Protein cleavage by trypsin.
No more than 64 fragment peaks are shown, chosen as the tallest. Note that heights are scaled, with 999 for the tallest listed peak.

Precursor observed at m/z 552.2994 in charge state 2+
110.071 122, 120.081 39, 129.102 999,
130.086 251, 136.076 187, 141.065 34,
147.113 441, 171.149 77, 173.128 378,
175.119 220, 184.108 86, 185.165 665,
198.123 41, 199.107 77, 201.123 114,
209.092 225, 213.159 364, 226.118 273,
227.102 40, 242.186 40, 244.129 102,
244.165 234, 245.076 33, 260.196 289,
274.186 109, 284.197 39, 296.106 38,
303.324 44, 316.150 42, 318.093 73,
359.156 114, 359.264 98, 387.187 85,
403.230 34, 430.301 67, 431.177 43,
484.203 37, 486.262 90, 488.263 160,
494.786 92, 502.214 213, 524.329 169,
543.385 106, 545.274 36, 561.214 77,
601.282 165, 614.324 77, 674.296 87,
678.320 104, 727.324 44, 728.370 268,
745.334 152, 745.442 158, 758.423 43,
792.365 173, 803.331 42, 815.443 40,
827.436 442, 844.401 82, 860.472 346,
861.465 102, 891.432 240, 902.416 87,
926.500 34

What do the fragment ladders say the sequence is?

The precursor, m/z 552.2994 with charge state 2+, has neutral mass 1102.584 Da.

From a start of water plus a proton (19.018), the y ions read from the C-terminal end:
y1 147.113: +128.095 = K
y2 260.196: +113.083 = L/I
y3 359.264: +99.068 = V
y4 430.301: +71.037 = A
y5 543.385: +113.084 = L/I
y7 745.442: +202.057 = a gap consistent with D + S
y8 860.472: +115.030 = D
Step from the last y ion to MH+: 243.12 = a gap consistent with D + K, or G + W, or R + S

Take a proton (1.007) as the start and read the b series from the N-terminus:
b2 244.129: +243.122 = a gap consistent with D + K, or R + S
b3 359.156: +115.027 = D
b5 561.214: +202.058 = a gap consistent with A + M, or D + S
b6 674.296: +113.082 = L/I
b7 745.334: +71.038 = A
b8 844.401: +99.067 = V
Last b -> MH+ - H2O (whole peptide): 241.18 = a gap consistent with K + L/I

Sequence with mass gaps: {243.122}D{202.058}LAVLK. Any L could be I.

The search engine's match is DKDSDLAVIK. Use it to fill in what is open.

243.122 Da is DK, whose residues add up to 243.122.
202.058 Da is SD, whose residues add up to 202.059.
Its calculated mass is 1102.587 Da, and the precursor gives 1102.584.

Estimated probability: 99%
Peak assignments:
129.102 → y1-H2O
130.086 → y1-NH3
147.113 → y1
226.118 → b2-H2O
227.102 → b2-NH3
242.186 → y2-H2O
244.129 → b2
260.196 → y2
284.197 → int LAV
316.150 → int SDL
318.093 → int DSD
359.156 → b3
359.264 → y3
387.187 → int SDLA
430.301 → y4
431.177 → int DSDL
494.786 → y9 2+
543.385 → y5
561.214 → b5
674.296 → b6
727.324 → b7-H2O
745.334 → b7
745.442 → y7
844.401 → b8
860.472 → y8